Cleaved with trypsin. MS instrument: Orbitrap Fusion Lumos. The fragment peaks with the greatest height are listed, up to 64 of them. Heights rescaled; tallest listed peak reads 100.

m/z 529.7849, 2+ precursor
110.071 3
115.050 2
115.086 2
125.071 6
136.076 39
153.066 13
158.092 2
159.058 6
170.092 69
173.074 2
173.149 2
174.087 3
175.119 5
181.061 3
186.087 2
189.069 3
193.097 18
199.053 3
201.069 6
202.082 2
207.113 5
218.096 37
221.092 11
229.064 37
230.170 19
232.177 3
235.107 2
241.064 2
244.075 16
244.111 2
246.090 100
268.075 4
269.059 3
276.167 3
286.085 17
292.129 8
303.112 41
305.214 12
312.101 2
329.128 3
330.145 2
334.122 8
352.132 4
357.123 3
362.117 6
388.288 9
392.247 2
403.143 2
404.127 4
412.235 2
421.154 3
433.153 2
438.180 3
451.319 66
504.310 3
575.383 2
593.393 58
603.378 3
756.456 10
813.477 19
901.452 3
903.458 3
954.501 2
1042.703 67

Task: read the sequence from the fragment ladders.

Precursor record: m/z 529.7849 | charge 2+ | neutral mass 1057.555 Da.

y-ion series, C-terminus onward, starting at 19.018 (water plus a proton):
y1 451.319: +432.301 = K(+304.21)
y3 593.393: +142.074 = perhaps A + A
y4 756.456: +163.063 = Y
y5 813.477: +57.021 = G
Subtracting the last y ion from MH+: 245.09 = a mass that would fit M + N

Series: b; read from: N-terminus; start: a proton (1.007):
b2 246.090: +245.083 = a mass that would fit M + N
b3 303.112: +57.022 = G

Partial sequence: <245.083>GY<142.074>K[+304.2071].

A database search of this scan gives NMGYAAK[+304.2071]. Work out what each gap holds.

NM accounts for the 245.083 gap (calc. 245.083).
AA accounts for the 142.074 gap (calc. 142.074).
Its calculated mass is 1057.555 Da, and the precursor gives 1057.555.

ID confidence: 0.85
Annotated peaks: immonium Y (136.08), internal MG (189.07), internal GY-CO (193.10), internal YA-CO (207.11), a2 (218.10), internal GY (221.09), b2-NH3 (229.06), internal YA (235.11), b2 (246.09), b3-NH3 (286.09), internal GYA (292.13), b3 (303.11), whole tag (305.21), internal MGY (352.13), y1 (451.32), y3-H2O (575.38), y3 (593.39), y4 (756.46), y5 (813.48)